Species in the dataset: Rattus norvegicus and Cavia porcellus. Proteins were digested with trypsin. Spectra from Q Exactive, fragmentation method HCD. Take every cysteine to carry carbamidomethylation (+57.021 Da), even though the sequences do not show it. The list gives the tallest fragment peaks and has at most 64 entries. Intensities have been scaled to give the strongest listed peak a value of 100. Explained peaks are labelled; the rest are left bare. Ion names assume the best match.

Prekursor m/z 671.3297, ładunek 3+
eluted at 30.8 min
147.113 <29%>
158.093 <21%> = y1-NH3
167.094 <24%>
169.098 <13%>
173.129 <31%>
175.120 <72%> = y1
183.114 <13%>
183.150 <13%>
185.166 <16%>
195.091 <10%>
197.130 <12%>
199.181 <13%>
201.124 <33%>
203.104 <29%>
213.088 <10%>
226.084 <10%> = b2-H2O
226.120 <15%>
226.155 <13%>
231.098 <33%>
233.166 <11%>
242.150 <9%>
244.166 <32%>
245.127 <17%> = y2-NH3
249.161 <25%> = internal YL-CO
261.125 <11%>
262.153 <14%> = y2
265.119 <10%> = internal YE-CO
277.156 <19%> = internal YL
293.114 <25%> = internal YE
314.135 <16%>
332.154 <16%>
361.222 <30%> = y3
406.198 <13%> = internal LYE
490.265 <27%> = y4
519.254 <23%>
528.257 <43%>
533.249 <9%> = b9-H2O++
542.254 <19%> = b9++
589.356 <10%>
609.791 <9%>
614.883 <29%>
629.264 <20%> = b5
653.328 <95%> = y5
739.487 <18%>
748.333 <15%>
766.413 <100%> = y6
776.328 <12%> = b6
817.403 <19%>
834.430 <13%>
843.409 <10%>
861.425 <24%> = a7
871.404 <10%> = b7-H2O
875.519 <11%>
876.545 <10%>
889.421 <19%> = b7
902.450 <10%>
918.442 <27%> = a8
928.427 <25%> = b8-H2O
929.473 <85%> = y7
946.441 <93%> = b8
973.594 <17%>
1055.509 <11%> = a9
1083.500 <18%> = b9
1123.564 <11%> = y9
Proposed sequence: ENNDRFIGHYLYEVSR - 0.99
Modifications: none | Calculated mass: 2010.9548 Da | Precursor error: +6.2 ppm | Intensity explained: 57% | Bond coverage: 11 of 15 | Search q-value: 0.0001 | Source protein: Albumin (ALB, Q6WDN9) | Organism: Cavia porcellus | Observed mass: 2010.967 Da | Order not shown by the fragments: E1-R5